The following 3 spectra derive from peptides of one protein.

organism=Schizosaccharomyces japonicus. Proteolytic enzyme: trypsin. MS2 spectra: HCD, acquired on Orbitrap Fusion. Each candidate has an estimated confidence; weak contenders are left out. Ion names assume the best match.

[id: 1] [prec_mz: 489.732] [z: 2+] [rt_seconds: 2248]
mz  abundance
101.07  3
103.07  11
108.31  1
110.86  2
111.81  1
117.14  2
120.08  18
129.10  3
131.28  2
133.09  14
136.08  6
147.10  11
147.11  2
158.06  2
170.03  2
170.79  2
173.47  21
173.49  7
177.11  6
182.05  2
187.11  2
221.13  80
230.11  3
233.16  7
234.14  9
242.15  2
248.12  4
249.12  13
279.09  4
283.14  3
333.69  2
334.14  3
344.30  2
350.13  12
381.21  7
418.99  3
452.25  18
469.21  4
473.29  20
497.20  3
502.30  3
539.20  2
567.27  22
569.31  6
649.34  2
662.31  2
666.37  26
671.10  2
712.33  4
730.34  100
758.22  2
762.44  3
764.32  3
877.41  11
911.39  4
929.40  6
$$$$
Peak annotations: 730.34 -> y_6; 221.13 -> a_2; 567.27 -> y_5; 452.25 -> y_4; 120.08 -> imm F; 249.12 -> b_2; 350.13 -> internal YDA; 877.41 -> y_7; 234.14 -> y_2; 381.21 -> y_3; 136.08 -> imm Y; 279.09 -> internal YD; 712.33 -> y_6-H2O; 497.20 -> internal FYDA; 334.14 -> internal DAF; 129.10 -> y_1-H2O; 147.11 -> y_1
Proposed sequence: TFYDAFSK
Reliability: very high, 99%
Next best: none found

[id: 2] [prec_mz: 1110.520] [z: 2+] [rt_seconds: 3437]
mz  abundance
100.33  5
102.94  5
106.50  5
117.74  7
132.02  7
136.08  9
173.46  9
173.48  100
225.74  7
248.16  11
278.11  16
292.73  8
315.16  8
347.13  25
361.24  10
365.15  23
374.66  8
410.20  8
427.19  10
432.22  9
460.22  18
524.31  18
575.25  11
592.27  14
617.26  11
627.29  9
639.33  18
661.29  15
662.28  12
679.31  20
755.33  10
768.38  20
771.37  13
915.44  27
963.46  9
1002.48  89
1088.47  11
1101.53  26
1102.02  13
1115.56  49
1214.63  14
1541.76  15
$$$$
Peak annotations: 1002.48 -> y_8; 1115.56 -> y_9; 915.44 -> y_7; 347.13 -> b_3-H2O; 365.15 -> b_3; 679.31 -> b_6; 768.38 -> y_6; 460.22 -> b_4-H2O; 639.33 -> y_5; 524.31 -> y_4; 278.11 -> b_2; 661.29 -> b_6-H2O; 592.27 -> b_5; 1214.63 -> y_10; 771.37 -> y_13++; 1102.02 -> precursor-NH3++; 662.28 -> b_6-NH3; 575.25 -> b_5-NH3; 248.16 -> y_2; 361.24 -> y_3; 963.46 -> y_17-NH3++; 136.08 -> imm Y; 315.16 -> internal NSL
Proposed sequence: YNSLNSPDDVISFEDYITK
Reliability: very high, 99%
Next best: none found

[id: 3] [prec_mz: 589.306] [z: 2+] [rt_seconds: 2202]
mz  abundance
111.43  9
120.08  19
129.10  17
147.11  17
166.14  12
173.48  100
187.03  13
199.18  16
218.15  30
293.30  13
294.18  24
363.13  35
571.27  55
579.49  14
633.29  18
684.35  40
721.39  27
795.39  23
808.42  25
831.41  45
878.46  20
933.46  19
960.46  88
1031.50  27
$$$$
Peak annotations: 960.46 -> b_8; 571.27 -> b_5; 831.41 -> b_7; 684.35 -> b_6; 218.15 -> y_2; 1031.50 -> b_9; 120.08 -> imm F; 147.11 -> y_1; 129.10 -> y_1-H2O
Proposed sequence: RAPMDLFEAK
Reliability: very high, 99%
Next best: none found

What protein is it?
Hsp90-like protein (hsp90, B6JYK3).

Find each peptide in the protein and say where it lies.
RAPMDLFEAK (322-331), TFYDAFSK (412-419), YNSLNSPDDVISFEDYITK (441-459).

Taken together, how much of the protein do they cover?
The sequence coverage is 37 of 705 residues, equal to 5%.